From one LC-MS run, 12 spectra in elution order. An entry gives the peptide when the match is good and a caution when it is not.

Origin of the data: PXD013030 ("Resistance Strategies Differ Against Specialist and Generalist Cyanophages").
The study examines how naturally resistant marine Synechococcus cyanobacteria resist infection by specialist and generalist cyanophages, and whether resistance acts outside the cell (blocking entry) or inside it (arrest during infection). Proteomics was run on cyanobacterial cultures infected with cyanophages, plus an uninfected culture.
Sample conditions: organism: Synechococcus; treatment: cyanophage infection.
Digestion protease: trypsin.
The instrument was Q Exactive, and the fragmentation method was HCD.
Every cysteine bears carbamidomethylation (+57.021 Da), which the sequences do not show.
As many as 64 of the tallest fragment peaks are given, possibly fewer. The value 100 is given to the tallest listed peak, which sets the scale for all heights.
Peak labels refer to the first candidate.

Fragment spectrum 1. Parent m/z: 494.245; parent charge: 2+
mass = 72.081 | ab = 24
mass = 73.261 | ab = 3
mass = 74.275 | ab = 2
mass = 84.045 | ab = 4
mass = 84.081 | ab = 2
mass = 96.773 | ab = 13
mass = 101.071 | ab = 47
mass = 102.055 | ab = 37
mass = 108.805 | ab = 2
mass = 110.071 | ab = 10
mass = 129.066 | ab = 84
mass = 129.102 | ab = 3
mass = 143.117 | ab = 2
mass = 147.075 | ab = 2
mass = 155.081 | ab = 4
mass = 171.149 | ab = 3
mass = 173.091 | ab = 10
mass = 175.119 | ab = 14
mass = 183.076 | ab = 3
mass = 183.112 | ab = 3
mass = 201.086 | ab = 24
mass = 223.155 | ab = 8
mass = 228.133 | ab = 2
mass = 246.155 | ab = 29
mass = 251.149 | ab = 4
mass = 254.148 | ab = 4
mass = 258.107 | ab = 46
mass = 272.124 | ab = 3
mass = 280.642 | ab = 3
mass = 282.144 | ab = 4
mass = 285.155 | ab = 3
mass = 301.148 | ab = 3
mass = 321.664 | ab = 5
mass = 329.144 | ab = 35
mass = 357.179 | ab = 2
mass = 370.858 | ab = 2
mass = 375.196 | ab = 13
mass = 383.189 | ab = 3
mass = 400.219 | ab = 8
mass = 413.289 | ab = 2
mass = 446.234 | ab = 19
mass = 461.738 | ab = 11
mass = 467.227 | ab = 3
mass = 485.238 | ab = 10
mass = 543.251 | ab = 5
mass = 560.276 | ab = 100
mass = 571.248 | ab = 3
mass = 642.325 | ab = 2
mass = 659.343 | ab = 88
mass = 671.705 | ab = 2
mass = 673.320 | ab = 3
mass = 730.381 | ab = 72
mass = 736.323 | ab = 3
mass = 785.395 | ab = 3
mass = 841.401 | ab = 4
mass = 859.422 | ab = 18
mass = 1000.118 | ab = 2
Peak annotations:
y1 +R	175.119
y2 +A	246.155
y7	730.381
y8 +E	859.422
b2 +QE	258.107
y7-NH3²⁺	357.179
a1	101.071
parent-H2O²⁺	485.238
EAQ internal	329.144
Imm-V	72.081
Imm-E-H2O	84.045
Imm-E	102.055
Top hit: QEGVEAQAR
Certainty: 0.55
Also possible: something else, 0.45

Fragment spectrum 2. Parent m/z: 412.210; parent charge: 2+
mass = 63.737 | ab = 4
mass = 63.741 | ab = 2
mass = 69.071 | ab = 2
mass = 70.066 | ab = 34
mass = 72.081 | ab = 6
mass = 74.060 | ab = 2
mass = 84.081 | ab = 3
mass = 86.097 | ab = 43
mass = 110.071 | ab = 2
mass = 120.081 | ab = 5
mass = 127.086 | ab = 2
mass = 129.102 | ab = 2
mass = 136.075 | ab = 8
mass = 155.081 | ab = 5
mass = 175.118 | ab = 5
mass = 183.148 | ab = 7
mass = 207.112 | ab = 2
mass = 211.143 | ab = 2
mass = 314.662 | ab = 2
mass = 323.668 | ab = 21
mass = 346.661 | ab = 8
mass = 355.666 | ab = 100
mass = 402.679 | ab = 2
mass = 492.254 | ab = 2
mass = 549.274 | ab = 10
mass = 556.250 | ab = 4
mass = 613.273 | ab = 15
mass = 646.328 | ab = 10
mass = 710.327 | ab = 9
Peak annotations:
y1 +R	175.118
y4 +SFM(ox)	556.250
y5 +G	613.273
y6 +P	710.327
y6²⁺	355.666
b2 +IP	211.143
y4-CH4SO	492.254
y5-CH4SO	549.274
y6-CH4SO	646.328
y6-CH4SO²⁺	323.668
y6-H2O²⁺	346.661
a2	183.148
PG-CO internal	127.086
PG internal	155.081
Imm-P	70.066
Imm-L/I	86.097
Imm-F	120.081
Top hit: IPGSFM(ox)R
Certainty: 0.65
Also possible: something else, 0.35

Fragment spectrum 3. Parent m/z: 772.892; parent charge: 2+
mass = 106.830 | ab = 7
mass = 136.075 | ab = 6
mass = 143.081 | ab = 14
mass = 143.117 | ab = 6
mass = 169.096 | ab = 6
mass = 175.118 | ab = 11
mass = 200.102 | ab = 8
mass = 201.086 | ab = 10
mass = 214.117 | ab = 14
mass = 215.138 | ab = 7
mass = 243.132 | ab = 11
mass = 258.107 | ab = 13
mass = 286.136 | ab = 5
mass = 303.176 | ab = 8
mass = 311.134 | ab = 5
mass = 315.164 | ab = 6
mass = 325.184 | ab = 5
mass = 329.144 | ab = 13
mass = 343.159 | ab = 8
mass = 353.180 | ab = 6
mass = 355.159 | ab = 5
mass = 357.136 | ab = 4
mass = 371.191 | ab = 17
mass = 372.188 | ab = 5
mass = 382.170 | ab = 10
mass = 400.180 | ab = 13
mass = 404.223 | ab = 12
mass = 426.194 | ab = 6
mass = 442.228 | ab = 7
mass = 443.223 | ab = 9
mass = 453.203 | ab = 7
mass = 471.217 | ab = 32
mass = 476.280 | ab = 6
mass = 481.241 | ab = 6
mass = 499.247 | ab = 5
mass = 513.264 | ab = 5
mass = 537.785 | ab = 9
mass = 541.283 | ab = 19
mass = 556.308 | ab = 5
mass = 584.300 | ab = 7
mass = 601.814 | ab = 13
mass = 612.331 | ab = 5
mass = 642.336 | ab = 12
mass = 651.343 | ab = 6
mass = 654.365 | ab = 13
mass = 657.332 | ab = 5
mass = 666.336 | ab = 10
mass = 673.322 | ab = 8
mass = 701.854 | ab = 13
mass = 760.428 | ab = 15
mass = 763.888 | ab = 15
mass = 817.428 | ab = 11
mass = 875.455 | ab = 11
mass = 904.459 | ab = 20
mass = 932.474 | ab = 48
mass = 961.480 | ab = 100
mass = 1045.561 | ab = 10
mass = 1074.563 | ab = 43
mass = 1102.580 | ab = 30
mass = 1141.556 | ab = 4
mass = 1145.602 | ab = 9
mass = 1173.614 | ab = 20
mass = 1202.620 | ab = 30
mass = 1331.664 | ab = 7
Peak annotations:
y1 +R	175.118
y3 +GA	303.176
y4 +T	404.223
y5 +H	541.283
y6 +I	654.365
y7 +Y	817.428
y8 +S	904.459
y9 +G	961.480
y9²⁺	481.241
y10 +I	1074.563
y10²⁺	537.785
y11 +A	1145.602
y12 +G	1202.620
y12²⁺	601.814
y13 +E	1331.664
y13²⁺	666.336
y14²⁺ +A	701.854
b2 +AA	143.081
b3 +A	214.117
b4 +E	343.159
b5 +G	400.180
b6 +A	471.217
b7 +I	584.300
b12	1141.556
y13-H2O²⁺	657.332
b5-H2O	382.170
b6-H2O	453.203
a4	315.164
a5	372.188
a6	443.223
a7	556.308
parent-H2O²⁺	763.888
AE internal	201.086
AEG internal	258.107
AAEG internal	329.144
EGAI internal	371.191
Imm-Y	136.075
Top hit: AAAEGAIGSYIHTGAR
Certainty: 0.99

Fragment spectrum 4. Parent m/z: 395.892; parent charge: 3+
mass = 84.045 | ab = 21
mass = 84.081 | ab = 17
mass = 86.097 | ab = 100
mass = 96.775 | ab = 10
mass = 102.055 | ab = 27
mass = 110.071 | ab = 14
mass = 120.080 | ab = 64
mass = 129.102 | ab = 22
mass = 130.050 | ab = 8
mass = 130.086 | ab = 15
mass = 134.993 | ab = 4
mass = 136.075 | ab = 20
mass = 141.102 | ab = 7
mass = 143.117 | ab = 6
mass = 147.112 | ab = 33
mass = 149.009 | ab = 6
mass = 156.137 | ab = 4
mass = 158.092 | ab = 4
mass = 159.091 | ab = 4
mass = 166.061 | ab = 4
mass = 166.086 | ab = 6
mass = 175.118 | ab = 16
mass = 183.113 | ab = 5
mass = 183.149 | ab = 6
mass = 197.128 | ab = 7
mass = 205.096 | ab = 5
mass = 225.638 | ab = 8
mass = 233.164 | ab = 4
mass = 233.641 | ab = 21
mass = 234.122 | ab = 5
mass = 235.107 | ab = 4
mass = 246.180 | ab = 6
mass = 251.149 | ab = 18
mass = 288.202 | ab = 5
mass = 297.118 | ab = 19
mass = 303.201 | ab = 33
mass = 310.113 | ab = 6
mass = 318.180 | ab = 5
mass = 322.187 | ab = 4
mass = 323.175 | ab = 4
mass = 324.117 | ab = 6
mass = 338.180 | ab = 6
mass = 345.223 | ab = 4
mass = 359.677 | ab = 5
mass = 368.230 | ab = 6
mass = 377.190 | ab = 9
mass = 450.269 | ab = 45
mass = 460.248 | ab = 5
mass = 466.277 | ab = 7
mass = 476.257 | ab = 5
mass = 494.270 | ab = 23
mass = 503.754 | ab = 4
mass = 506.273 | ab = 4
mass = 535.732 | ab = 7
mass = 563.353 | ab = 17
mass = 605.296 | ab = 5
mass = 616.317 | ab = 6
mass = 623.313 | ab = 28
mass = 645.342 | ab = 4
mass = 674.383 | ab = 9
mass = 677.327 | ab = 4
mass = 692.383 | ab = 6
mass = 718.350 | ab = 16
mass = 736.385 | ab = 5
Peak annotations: none made
Top hit: no peptide assigned

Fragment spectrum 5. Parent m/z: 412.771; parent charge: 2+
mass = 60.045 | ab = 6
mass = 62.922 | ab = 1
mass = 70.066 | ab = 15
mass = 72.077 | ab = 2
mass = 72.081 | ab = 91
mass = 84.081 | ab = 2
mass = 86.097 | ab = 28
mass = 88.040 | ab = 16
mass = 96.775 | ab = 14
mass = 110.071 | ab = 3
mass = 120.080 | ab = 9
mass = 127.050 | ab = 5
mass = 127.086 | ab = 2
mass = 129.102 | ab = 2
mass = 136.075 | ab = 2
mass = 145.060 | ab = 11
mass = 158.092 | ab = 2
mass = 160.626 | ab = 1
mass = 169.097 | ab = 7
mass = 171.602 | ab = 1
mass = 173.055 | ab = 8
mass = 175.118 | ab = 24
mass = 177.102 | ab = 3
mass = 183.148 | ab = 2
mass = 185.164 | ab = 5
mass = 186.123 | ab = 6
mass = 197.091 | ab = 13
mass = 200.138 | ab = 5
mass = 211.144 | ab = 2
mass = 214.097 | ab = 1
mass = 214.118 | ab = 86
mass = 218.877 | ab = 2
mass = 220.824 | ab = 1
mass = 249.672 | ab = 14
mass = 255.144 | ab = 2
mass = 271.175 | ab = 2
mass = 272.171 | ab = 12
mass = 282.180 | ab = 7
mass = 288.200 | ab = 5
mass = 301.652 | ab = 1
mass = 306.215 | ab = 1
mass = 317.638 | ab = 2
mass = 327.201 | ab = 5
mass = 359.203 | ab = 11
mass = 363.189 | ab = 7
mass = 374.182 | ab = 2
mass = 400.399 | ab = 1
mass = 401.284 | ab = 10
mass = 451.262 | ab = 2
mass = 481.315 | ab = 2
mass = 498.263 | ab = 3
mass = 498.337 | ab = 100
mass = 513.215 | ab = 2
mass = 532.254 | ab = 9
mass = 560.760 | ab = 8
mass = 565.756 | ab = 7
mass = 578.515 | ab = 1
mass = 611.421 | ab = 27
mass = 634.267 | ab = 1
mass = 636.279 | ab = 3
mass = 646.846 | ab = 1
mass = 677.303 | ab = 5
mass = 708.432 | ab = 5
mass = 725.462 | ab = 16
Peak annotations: none made
Top hit: no reliable match

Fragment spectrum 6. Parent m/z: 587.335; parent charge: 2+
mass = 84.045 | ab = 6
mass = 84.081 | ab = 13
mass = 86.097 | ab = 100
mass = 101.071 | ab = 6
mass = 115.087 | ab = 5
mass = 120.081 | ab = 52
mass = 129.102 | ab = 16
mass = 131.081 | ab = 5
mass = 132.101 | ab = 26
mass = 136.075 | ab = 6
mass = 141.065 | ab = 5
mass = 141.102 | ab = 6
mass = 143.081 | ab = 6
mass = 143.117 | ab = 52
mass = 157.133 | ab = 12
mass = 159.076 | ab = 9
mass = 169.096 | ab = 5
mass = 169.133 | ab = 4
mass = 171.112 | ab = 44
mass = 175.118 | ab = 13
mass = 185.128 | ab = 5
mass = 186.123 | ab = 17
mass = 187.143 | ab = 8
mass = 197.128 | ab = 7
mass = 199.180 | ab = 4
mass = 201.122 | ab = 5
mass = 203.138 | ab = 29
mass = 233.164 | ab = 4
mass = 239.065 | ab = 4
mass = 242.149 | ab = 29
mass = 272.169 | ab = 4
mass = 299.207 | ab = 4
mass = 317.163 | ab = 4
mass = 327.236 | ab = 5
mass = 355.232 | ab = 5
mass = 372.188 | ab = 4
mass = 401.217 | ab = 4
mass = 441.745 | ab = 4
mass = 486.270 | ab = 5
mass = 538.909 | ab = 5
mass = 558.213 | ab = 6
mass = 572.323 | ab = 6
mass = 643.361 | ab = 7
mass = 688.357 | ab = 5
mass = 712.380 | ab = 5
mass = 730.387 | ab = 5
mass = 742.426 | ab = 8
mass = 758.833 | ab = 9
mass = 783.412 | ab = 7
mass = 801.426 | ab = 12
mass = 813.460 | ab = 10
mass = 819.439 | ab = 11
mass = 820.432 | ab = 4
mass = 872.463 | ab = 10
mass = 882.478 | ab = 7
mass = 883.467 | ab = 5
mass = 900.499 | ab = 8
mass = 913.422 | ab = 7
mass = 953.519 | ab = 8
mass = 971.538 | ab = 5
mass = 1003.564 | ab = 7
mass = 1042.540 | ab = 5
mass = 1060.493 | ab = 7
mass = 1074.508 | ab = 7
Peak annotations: none made
Top hit: unidentified

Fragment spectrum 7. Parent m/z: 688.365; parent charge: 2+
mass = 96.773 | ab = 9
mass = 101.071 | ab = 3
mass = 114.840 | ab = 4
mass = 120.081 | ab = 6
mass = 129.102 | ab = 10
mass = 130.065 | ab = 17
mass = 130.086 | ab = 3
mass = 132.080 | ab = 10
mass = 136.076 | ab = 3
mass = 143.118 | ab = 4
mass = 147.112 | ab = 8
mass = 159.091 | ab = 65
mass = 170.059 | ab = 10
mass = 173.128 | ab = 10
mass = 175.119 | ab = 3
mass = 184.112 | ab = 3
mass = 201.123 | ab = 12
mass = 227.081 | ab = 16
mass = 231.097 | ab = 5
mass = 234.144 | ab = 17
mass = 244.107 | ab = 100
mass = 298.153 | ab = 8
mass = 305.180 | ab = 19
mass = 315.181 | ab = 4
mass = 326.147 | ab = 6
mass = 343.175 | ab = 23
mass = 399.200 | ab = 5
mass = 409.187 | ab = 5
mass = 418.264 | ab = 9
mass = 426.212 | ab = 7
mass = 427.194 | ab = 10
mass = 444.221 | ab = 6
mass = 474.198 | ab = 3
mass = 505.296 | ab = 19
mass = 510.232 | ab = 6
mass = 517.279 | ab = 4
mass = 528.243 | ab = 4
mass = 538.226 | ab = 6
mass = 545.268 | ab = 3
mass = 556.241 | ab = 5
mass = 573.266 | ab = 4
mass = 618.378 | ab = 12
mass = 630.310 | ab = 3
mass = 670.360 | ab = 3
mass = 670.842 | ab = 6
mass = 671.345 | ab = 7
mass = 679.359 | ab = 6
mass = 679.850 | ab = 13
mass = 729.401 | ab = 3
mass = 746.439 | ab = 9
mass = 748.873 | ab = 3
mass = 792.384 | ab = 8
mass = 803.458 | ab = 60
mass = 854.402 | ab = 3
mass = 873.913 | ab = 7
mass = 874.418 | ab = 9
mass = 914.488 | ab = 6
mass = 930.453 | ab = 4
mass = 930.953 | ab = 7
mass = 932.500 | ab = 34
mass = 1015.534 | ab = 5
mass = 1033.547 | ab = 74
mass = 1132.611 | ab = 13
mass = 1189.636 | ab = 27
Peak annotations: none made
Top hit: unassigned

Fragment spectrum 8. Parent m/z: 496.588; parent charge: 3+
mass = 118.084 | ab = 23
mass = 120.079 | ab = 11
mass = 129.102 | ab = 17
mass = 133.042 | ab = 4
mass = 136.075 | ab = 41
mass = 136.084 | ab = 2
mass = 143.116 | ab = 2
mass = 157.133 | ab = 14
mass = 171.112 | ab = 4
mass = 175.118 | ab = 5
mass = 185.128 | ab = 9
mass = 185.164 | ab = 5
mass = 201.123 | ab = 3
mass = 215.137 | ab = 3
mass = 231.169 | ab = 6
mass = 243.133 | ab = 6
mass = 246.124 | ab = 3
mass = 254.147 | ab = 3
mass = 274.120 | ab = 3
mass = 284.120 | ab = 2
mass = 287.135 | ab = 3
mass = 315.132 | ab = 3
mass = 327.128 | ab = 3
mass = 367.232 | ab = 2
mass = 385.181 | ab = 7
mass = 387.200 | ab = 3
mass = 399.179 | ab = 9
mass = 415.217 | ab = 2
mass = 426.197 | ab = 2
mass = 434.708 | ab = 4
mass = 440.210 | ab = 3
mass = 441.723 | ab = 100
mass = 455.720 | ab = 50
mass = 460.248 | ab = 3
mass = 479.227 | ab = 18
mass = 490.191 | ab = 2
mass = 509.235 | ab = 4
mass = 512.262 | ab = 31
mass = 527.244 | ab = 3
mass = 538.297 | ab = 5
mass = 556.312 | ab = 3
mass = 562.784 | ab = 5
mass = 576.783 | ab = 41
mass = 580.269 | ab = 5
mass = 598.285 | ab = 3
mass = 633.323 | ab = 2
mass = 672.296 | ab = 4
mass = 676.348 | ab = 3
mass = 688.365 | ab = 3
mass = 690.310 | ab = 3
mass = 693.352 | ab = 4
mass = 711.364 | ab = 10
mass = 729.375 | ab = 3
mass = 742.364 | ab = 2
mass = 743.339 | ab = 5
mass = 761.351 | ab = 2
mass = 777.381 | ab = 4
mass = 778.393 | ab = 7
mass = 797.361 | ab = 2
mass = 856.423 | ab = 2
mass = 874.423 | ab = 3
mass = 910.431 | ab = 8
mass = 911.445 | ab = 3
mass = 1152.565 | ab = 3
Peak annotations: none made
Top hit: unidentified

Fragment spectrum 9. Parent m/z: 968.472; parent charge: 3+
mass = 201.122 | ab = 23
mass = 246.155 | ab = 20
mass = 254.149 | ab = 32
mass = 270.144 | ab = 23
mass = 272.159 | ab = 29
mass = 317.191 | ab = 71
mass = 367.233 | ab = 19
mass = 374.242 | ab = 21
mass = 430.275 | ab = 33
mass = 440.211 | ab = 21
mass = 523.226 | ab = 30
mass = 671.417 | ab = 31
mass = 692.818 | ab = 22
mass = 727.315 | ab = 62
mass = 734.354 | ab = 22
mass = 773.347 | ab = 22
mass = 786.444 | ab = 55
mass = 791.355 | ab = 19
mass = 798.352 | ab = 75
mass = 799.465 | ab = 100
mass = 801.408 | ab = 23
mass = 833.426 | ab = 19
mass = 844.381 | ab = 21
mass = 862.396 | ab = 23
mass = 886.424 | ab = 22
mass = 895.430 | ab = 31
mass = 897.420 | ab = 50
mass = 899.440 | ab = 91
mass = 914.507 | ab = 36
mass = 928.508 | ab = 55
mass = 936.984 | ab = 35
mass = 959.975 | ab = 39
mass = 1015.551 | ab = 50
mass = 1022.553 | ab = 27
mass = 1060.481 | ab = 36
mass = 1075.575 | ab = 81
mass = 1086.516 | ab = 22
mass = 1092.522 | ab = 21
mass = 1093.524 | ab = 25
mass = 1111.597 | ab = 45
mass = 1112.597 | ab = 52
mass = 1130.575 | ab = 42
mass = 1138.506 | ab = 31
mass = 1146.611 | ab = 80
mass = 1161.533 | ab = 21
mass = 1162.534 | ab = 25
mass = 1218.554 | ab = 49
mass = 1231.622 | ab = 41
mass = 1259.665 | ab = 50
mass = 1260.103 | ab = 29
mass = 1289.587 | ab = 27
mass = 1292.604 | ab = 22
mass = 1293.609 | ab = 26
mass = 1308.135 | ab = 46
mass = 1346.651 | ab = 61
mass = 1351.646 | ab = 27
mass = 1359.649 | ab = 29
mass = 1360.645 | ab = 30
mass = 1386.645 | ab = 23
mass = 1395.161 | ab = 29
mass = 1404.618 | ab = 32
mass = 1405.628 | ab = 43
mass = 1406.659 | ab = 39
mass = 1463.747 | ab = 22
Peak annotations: none made
Top hit: no confident match

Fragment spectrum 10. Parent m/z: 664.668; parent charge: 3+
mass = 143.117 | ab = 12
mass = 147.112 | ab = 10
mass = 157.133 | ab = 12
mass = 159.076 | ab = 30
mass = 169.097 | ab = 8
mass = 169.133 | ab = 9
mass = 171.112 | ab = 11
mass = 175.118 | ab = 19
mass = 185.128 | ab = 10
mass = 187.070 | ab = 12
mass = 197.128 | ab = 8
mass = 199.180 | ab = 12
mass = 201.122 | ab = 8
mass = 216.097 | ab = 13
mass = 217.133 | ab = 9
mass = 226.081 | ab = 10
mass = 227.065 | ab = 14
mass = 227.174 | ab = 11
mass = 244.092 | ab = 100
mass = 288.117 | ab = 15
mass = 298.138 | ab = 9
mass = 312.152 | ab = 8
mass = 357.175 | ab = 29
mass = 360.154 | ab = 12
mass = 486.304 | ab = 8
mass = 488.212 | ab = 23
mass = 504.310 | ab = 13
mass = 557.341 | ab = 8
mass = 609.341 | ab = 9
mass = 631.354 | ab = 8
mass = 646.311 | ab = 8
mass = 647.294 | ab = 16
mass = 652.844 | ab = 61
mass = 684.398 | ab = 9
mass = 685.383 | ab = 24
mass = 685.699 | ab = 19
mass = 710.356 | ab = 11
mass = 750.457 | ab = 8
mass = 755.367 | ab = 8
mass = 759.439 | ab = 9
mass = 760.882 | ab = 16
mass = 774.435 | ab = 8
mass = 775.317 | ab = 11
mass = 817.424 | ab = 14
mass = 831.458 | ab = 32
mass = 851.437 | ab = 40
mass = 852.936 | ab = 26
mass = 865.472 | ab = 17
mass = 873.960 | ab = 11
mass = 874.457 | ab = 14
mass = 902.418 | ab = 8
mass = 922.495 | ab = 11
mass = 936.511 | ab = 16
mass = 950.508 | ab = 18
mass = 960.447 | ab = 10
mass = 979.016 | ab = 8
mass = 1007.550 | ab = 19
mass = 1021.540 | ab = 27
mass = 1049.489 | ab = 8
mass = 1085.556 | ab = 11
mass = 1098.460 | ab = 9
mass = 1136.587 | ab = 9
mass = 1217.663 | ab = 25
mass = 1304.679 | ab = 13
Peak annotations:
y1 +K	147.112
y5	631.354
y7 +GY	851.437
y8 +V	950.508
y9 +A	1021.540
y11 +PV	1217.663
y11²⁺	609.341
y15²⁺	852.936
b2 +TG	159.076
b3 +E	288.117
b7	775.317
PFD internal	360.154
PFDQ internal	488.212
Top hit: TGEPFDQPVAVGYSHFLK
Certainty: 0.90

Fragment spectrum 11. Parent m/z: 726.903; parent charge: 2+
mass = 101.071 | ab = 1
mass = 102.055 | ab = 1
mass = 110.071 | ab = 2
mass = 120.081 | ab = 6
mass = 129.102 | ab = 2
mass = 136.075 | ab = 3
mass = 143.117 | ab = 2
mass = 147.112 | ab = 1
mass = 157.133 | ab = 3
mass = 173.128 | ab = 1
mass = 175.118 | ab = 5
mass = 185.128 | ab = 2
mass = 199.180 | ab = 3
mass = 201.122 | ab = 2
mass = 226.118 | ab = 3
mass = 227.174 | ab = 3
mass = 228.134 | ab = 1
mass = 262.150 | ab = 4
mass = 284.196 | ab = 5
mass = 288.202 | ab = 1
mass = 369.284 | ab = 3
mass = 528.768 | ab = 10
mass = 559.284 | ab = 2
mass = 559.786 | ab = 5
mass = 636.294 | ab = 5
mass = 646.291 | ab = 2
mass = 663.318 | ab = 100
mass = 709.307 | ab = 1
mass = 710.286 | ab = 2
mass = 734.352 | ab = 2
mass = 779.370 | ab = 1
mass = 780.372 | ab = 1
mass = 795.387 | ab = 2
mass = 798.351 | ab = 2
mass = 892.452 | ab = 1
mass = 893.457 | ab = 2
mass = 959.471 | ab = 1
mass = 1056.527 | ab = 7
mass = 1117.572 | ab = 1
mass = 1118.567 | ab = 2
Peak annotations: none made
Top hit: unidentified

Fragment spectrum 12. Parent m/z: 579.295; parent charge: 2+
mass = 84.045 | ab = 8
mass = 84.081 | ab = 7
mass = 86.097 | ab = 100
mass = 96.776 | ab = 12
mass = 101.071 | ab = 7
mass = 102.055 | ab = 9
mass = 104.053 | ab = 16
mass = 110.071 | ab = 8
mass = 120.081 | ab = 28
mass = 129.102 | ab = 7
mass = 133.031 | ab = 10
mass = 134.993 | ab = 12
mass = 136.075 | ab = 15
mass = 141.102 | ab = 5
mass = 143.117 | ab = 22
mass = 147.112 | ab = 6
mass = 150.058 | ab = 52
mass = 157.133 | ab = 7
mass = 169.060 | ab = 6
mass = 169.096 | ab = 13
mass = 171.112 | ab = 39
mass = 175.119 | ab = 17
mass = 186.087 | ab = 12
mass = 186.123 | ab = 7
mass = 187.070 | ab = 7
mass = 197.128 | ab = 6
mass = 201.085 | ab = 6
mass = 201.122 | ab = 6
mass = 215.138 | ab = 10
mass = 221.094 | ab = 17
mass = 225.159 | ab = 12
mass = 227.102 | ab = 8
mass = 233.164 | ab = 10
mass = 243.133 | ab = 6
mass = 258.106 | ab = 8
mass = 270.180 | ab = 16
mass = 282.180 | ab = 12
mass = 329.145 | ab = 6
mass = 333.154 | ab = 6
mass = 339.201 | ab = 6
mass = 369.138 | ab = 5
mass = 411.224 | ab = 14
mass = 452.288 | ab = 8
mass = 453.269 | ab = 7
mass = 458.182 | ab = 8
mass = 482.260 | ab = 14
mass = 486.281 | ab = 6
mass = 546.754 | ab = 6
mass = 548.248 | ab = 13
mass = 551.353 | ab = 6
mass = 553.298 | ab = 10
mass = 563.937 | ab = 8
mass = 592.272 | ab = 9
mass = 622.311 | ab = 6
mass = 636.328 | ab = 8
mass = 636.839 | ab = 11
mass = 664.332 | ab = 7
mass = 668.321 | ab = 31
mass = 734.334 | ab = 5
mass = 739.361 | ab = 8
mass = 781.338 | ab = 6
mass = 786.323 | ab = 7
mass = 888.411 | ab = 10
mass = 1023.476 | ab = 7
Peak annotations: none made
Top hit: no reliable match